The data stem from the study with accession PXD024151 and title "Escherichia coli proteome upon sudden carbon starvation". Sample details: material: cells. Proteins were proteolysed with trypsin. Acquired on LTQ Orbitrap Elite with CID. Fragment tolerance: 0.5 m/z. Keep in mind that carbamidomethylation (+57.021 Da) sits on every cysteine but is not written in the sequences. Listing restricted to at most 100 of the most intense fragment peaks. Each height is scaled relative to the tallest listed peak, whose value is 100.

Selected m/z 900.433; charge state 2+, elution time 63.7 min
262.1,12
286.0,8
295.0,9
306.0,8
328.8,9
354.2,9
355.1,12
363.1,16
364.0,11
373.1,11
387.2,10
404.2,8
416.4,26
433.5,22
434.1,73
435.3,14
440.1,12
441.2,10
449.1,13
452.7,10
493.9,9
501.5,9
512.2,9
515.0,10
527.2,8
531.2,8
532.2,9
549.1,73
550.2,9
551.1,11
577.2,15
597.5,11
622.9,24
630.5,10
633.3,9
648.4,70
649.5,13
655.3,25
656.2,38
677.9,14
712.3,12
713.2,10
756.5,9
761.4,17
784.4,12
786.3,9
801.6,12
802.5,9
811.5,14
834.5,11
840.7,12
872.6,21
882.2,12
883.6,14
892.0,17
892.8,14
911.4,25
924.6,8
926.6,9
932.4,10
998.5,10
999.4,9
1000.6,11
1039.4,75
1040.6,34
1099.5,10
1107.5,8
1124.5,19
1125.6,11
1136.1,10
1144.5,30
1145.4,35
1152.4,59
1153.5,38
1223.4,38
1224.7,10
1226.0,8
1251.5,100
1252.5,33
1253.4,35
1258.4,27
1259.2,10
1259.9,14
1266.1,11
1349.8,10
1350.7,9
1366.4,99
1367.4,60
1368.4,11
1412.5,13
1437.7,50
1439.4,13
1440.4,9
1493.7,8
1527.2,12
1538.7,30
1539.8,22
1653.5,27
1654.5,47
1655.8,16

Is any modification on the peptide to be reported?
Modified: yes (cyclisation to pyroglutamate on the N-terminus).

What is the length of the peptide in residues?
16 amino acid residues.

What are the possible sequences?
(pyro)-QQSNDRAQQIVDATDK 99%

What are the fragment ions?
262.1 (y2), 363.1 (y3), 434.1 (y4), 549.1 (y5), 648.4 (y6), 761.4 (y7), 622.9 (y11^2), 712.3 (b6), 911.4 (b8), 1039.4 (b9), 1152.4 (b10), 1251.5 (b11), 1366.4 (b12), 1437.7 (b13), 1538.7 (b14), 1653.5 (b15), 531.2 (y5-18), 532.2 (y5-17), 435.3 (y4+i), 550.2 (y5+i), 649.5 (y6+i), 1040.6 (b9+i), 1153.5 (b10+i), 1252.5 (b11+i), 1367.4 (b12+i), 1539.8 (b14+i)

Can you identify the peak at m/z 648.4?
Peak at m/z 648.4, assigned y6: the last 6 residues (VDATDK), charge 1+.